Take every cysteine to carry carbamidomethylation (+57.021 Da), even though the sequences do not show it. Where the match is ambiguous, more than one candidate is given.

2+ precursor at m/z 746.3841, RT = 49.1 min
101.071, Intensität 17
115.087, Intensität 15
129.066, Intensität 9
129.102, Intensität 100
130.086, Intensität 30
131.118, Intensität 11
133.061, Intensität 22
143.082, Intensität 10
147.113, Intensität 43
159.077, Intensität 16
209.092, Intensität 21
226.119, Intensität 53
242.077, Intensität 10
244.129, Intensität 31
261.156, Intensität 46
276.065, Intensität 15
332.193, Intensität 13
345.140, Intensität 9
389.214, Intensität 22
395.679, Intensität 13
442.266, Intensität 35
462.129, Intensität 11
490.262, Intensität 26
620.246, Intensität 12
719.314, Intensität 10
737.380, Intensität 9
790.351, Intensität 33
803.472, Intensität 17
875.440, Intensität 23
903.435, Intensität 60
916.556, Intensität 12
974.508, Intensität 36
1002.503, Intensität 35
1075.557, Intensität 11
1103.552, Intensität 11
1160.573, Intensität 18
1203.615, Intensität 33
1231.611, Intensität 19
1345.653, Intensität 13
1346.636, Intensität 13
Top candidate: [+42.0106]-SSCSRVALVTGANK 0.99
Modifications: acetylation on the N-terminus | Molecular formula: C60H106N20O22S | Calculated mass: 1490.7511 Da | Precursor mass error: +1.7 ppm | Cleavages seen: 9 of 13 | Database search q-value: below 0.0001 | Source protein: Carbonyl reductase [NADPH] 3 (Cbr3, Q8K354) | Protein positions: 2-15
Matched peaks:
- y1, 147.113
- y2, 261.156
- y3, 332.193
- y4, 389.214
- y5, 490.262
- b5, 620.246
- b6, 719.314
- b7, 790.351
- b7²⁺, 395.679
- b8, 903.435
- b9, 1002.503
- b10, 1103.552
- b11, 1160.573
- b12, 1231.611
- b13, 1345.653
- y1-H2O, 129.102
- y1-NH3, 130.086
- y2-NH3, 244.129
- a8, 875.440
- a9, 974.508
- a10, 1075.557
- a12, 1203.615
- parent-H2O²⁺, 737.380
- int(GA-CO), 101.071
- int(GA), 129.066
- int(TG), 159.077

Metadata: The specimen is from Mus musculus. Sample details: fraction: SAX fraction pH 11. Protease used: trypsin. Fragmentation technique: HCD.